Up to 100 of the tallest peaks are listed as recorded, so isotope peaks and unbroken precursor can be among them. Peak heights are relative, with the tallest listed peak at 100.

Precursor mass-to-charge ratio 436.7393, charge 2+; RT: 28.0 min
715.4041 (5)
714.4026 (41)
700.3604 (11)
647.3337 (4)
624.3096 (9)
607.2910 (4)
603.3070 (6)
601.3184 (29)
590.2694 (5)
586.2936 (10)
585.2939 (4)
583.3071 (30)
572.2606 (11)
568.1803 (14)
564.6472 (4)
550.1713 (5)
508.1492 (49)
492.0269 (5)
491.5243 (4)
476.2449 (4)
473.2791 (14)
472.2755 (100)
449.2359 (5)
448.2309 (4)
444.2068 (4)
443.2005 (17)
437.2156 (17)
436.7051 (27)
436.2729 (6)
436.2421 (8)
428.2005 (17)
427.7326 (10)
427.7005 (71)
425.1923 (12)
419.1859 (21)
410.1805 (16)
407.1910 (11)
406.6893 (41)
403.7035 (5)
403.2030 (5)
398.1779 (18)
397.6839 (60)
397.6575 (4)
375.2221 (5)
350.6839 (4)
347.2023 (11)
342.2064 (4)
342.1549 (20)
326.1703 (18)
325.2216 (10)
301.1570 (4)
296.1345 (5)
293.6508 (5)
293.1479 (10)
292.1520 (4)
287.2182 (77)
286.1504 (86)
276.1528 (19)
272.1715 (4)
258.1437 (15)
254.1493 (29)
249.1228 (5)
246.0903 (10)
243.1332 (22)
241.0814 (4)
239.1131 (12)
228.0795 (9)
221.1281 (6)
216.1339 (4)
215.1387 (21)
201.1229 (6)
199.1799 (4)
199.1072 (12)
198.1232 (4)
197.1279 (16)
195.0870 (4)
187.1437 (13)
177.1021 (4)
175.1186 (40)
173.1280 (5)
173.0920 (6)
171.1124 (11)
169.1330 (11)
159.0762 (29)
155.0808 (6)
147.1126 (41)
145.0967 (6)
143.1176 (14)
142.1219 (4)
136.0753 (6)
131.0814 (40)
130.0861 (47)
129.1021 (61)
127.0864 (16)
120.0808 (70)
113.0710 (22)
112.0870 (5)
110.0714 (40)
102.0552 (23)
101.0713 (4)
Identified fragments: y(4) = 472.2755; y(1)-18 = 129.1021; y(1)-17 = 130.0861; y(1) = 147.1126; y(6) = 714.4026; a(2) = 131.0814; y(5)-18 = 583.3071; y(5) = 601.3184; b(3)-18 = 254.1493; b(2) = 159.0762; imm(E) = 102.0552; y(2) = 276.1528; internal EPV = 326.1703; y(2)-18 = 258.1437; y(4) iso1 = 473.2791; parent-18^2 = 427.7326; y(3) = 375.2221; y(6) iso1 = 715.4041
Peptide matches: {"GTLEPVEK": "almost certain, 99%"}
Modifications: none; Calculated monoisotopic mass: 871.4651 Da; Error: -1.2 ppm; Bond coverage: 6 of 7; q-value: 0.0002; Precursor neutral mass: 871.464 Da; Order not fixed by the main ion series: G1-T2

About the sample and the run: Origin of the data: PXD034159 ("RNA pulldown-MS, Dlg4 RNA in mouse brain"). Sample: Mus musculus. Sample details: material: brain lysate; extract: RNA pulldown eluate (biotin elution). The peptides result from digestion with trypsin. Measurements were performed with Q Exactive HF as the instrument.